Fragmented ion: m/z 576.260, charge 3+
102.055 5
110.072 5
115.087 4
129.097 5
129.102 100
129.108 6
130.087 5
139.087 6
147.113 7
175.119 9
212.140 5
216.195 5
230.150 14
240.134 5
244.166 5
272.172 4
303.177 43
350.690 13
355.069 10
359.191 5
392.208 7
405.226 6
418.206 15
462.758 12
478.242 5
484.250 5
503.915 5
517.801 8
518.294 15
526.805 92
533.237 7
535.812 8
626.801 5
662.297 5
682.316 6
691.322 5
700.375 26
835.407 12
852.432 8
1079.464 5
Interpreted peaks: 102.055 = imm. E, 175.119 = y1, 212.140 = b2-H2O, 230.150 = b2, 303.177 = y2, 350.690 = y6(2+), 359.191 = b3, 392.208 = y7-H3PO4(2+), 418.206 = y3, 484.250 = y9-H3PO4(2+), 533.237 = y9(2+), 662.297 = b6, 700.375 = y6
Sequence: TKETDSPST[Phospho]PGKDQR
How sure: 90%
Not ruled out: TKETDSPS[Phospho]TPGKDQR, 5%
Mods: phosphorylation on T9; Formula: C66H112N21O31P; Explained intensity: 31%; Backbone bonds with an ion: 7 of 14; Protein match: Retinoic acid-induced protein 1 (RAI1, Q7Z5J4); Stretches of unproven order: T1-K2, T4-S6, P7-T9, P10-K12

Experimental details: The sample material stems from Homo sapiens. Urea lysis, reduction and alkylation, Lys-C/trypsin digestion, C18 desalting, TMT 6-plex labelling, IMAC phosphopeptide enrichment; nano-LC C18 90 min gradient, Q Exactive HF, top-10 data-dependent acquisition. Sample conditions: material: cultured cells (cell line). MS instrument: Q Exactive HF.